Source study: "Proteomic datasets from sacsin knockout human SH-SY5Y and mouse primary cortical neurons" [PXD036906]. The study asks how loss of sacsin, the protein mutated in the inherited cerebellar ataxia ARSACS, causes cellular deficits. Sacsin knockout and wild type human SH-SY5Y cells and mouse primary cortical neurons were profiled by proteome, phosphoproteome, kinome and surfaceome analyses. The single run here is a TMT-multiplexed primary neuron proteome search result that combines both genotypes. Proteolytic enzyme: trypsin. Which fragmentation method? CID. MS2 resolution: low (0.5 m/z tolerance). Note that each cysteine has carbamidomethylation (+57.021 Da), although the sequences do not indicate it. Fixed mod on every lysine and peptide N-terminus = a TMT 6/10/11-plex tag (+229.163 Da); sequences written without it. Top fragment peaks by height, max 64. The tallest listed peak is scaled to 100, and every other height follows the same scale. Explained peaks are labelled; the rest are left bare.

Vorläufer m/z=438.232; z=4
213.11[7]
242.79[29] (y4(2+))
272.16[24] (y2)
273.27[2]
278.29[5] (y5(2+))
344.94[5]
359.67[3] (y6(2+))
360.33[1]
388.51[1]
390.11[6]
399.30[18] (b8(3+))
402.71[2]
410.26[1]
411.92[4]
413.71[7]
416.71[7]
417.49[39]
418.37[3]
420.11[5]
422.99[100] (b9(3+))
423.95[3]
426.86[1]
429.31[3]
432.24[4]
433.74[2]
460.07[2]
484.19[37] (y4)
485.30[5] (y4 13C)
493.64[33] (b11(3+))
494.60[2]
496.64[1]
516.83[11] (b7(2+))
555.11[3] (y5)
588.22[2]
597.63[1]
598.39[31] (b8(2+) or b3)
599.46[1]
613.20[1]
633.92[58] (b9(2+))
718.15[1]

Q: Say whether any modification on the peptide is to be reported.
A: None to report.

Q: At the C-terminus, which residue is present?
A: The residue is arginine (R).

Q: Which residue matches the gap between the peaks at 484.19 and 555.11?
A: The residue mass of alanine (A) is 71.04, which matches the gap of 70.92.

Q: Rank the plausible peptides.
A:
1) HACHALLYAPDPR (99%)

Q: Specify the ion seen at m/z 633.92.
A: m/z 633.92: b9(2+), the first 9 residues (HACHALLYA), charge 2+.

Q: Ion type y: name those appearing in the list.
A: y2, y4, y5 and y6.

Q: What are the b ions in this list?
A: b7, b8, b9 and b11.

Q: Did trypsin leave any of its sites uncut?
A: None present.